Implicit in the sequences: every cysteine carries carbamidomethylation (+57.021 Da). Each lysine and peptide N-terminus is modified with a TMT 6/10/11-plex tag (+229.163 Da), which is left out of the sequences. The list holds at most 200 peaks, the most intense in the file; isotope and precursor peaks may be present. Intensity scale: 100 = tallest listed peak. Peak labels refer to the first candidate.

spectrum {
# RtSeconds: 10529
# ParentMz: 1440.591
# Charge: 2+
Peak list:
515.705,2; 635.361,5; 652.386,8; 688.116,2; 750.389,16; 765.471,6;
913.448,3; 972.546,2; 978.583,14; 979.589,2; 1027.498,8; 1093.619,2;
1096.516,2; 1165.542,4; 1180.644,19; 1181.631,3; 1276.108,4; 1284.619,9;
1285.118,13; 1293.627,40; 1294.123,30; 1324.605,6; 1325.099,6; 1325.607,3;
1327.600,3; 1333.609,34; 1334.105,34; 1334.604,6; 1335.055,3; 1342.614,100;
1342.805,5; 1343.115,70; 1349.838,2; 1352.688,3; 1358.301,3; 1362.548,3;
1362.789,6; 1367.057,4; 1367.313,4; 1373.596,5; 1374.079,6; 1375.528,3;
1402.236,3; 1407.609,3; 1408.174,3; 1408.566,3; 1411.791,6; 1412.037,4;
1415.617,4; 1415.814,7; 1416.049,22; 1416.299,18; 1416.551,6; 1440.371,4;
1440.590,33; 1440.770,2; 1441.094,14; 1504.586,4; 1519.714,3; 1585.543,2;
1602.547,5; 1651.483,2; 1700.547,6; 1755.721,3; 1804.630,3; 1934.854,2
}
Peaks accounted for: 652.386 y3, 765.471 y4, 978.583 y6, 1093.619 y7, 1180.644 y8, 1352.688 y10, 1519.714 y11, 635.361 b3, 750.389 b4, 913.448 b5, 1027.498 b6, 1700.547 b11, 1755.721 y13-H3PO4, 1096.516 b7-H3PO4, 1602.547 b11-H3PO4, 1804.630 b13-H3PO4, 1440.590 precursor^2, 979.589 y6+i, 1441.094 precursor^2+i
Sequence: EYLDYNS[+79.9663]S[+79.9663]S[+79.9663]GDSDNVLFEK
Posterior probability: 99%
Could also be: none
Elemental formula: C110[13C]8H179N24[15N]2O51P3 | Monoisotopic mass: 2879.1634 Da | Bond coverage: 11 of 18 | Protein: Uncharacterized protein (PF3D7_0930800, C0H577) | Species: Plasmodium falciparum | Order not shown by the fragments: E1-L3, G10-D11, N14-V15, F17-K19

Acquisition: The sample derives from Plasmodium falciparum 3D7. The study examines the role of the calcium-dependent phosphatase PP7 in asexual blood-stage Plasmodium falciparum using a rapamycin-inducible DiCre gene disruption line. Schizonts from vehicle (DMSO) and rapamycin-treated PP7-HA:loxP parasites (five replicates each) were pooled into one TMT10plex set for phosphoproteomics, so each run mixes both conditions. Recorded for this sample: strain: 3D7 DiCre PP7-HA:loxP; material: schizonts (saponin-lysed parasite pellet); medium: RPMI 1640 with Albumax II in human erythrocytes; extract: SMOAC phosphopeptide enrichment, basic reversed-phase fractionation; tmt channels: vehicle (DMSO) vs rapamycin-induced PP7 disruption, 5 each; fraction: fraction 4. Digest: trypsin. The instrument was Orbitrap Eclipse, and the fragmentation method was CID.